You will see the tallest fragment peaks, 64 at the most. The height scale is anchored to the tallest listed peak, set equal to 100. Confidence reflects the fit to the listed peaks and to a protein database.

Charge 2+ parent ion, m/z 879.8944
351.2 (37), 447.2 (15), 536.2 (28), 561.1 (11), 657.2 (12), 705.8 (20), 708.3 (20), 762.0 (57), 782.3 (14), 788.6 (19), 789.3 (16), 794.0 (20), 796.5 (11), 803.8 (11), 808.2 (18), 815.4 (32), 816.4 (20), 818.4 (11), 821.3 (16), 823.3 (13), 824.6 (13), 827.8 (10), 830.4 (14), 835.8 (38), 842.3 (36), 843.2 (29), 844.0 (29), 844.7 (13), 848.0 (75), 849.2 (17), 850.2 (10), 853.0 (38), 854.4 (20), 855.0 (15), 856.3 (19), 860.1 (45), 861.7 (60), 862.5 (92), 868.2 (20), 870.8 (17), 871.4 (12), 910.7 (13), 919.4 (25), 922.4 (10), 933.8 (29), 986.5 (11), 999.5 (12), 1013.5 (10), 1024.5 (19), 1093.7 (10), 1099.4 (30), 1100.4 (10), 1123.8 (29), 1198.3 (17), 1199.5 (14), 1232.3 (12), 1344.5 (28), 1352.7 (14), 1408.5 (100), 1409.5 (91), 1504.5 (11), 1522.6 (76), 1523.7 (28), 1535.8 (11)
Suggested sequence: VHNPIVEM[Oxidation]DGDEMTR
Estimated probability: 99%
PTMs: oxidation on M8 | Molecular formula: C71H115N21O27S2 | Precursor mass error: +1.7 ppm | Cleavages seen: 10 of 14 | Measured neutral mass: 1757.774 Da | Residues the ladder does not order: P4-I5, G10-D11, M13-R15
Peak annotations:
351.2 37 b3
447.2 15 ?
536.2 28 y4
561.1 11 b5
657.2 12 ?
705.8 20 ?
708.3 20 y6
762.0 57 y13++
782.3 14 ?
788.6 19 ?
789.3 16 b7
794.0 20 ?
796.5 11 ?
803.8 11 ?
808.2 18 ?
815.4 32 ?
816.4 20 ?
818.4 11 ?
821.3 16 ?
823.3 13 y7
824.6 13 ?
827.8 10 ?
830.4 14 y14++
835.8 38 ?
842.3 36 ?
843.2 29 ?
844.0 29 ?
844.7 13 ?
848.0 75 ?
849.2 17 ?
850.2 10 ?
853.0 38 ?
854.4 20 ?
855.0 15 ?
856.3 19 ?
860.1 45 ?
861.7 60 ?
862.5 92 ?
868.2 20 ?
870.8 17 prec-H2O++
871.4 12 ?
910.7 13 ?
919.4 25 b8-NH3
922.4 10 ?
933.8 29 ?
986.5 11 ?
999.5 12 ?
1013.5 10 ?
1024.5 19 ?
1093.7 10 ?
1099.4 30 y9
1100.4 10 y9 isotope
1123.8 29 ?
1198.3 17 y10
1199.5 14 y10 isotope
1232.3 12 ?
1344.5 28 ?
1352.7 14 b12
1408.5 100 y12
1409.5 91 y12 isotope
1504.5 11 ?
1522.6 76 y13
1523.7 28 y13 isotope
1535.8 11 ?

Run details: Sampled organism(s): Ceratopteris richardii. Experimental condition: run type: fraction series; material: frond extract; extract: native extract, size exclusion chromatography. For digestion, trypsin was used. Which instrument? Orbitrap Fusion. Low-resolution MS/MS; allow 0.5 m/z on fragment masses.